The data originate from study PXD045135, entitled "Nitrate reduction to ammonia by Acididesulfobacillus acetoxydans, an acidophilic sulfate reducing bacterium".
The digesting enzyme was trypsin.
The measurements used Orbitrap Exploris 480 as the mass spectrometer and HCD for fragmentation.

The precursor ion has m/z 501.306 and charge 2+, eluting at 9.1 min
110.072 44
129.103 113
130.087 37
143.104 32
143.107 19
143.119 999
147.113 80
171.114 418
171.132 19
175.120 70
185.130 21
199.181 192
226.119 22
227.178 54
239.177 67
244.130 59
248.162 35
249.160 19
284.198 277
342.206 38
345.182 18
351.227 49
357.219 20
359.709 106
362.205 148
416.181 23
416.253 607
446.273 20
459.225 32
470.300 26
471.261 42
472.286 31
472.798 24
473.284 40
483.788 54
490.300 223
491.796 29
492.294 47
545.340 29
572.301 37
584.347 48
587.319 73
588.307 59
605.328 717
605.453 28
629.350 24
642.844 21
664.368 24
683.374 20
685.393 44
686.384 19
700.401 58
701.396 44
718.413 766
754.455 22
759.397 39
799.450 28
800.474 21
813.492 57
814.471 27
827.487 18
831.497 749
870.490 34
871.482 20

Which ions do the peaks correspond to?
y1-H2O = 129.103, y1-NH3 = 130.087, a2 = 143.119, y1 = 147.113, b2 = 171.114, IL-CO internal = 199.181, IL internal = 227.178, DK internal = 244.130, y2 = 248.162, b3 = 284.198, LID internal = 342.206, y3-NH3 = 345.182, y6++ = 359.709, y3 = 362.205, y7++ = 416.253, DKNT internal = 459.225, LIDK internal = 470.300, IDKN internal = 471.261, y4-H2O = 472.286, y8++ = 472.798, y4 = 490.300, y5-H2O = 587.319, y5-NH3 = 588.307, y5 = 605.328, y6-H2O = 700.401, y6 = 718.413, b7 = 754.455, y7-H2O = 813.492, y7-NH3 = 814.471, y7 = 831.497

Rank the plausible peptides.
GILIDKNTK (99%)

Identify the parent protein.
Succinate-CoA ligase (ADP-forming) (DEACI_2823, A0A8S0W4H0), residues 2 to 10.

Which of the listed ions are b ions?
b2, b3 and b7.

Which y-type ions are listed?
y1, y2, y3, y4, y5, y6, y7 and y8.

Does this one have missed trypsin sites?
Yes, 1: after K6.